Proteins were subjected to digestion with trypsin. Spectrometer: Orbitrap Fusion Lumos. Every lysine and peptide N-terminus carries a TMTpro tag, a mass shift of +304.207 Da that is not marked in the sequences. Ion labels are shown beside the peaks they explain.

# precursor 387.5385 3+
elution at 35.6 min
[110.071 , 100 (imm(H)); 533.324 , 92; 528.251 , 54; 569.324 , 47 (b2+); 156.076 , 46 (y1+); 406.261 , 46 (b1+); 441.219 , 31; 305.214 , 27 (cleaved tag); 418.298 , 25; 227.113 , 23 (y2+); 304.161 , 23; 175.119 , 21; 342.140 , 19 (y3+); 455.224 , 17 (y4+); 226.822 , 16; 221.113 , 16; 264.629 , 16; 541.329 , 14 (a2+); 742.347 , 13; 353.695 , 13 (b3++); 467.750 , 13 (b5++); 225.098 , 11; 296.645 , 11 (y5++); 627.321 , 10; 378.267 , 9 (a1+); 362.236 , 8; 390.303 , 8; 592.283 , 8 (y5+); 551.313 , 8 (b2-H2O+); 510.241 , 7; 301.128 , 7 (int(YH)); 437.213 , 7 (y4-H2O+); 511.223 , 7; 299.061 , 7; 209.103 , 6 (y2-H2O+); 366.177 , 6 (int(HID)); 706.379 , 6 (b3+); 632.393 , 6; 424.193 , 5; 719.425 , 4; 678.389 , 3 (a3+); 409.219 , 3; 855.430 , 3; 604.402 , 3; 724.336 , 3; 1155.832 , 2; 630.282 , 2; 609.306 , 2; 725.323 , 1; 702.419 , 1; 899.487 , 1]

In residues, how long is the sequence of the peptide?
7 amino acid residues.

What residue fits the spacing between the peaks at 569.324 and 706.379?
That is a gap of 137.055, so it matches histidine (H) (residue mass 137.059).

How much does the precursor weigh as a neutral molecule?
The m/z less the proton mass (1.00728), all multiplied by 3, is 1159.594 Da.

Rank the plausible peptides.
TYHIDAH (0.99)

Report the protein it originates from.
Putative formiminoglutamase (Bd1603, Q6MMM4), residues 161 to 167.

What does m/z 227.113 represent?
For m/z 227.113, the assignment is y2+: the last 2 residues (AH), charge 1+.

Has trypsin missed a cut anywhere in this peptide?
No.